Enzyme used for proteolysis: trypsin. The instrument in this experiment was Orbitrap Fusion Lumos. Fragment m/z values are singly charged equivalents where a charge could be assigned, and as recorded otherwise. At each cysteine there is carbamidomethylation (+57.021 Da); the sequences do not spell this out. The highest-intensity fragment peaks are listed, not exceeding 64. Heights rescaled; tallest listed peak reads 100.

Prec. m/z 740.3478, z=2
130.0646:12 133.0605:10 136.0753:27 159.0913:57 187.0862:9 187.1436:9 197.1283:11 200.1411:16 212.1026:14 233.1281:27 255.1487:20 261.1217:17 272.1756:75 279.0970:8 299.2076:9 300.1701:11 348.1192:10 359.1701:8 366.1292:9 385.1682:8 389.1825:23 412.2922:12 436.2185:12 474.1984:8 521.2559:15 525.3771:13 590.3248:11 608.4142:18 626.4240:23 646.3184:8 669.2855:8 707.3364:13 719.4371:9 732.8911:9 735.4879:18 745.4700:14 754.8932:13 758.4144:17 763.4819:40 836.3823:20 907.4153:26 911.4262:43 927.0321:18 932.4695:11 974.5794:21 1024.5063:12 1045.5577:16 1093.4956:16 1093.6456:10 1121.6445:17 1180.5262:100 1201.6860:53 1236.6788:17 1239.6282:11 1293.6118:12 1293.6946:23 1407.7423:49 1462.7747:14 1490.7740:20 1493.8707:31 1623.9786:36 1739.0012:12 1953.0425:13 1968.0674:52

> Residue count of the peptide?
Its length is 12 residues.

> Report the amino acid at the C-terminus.
K, that is, lysine.

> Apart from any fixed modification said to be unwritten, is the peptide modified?
No.

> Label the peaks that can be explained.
{"y_5": 521.2559, "y_6 +W": 707.3364, "y_7 +E": 836.3823, "y_8 +A": 907.4153, "y_9 +W": 1093.4956, "y_10 +S": 1180.5262, "y_11 +I": 1293.6118, "b_2 +WI": 300.1701, "y_2-H2O": 200.1411, "a_2": 272.1756, "int SWAE": 474.1984, "imm(W)": 159.0913}

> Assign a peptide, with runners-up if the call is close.
WISWAEWSESAK
Conf.: 99%

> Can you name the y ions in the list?
y5, y6, y7, y8, y9, y10 and y11.

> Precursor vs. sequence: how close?
Theory gives m/z 740.3488; the error is then -1.3 ppm.

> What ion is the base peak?
Peak m/z 1180.5262 -> y_10: the last 10 residues (SWAEWSESAK), charge 1+.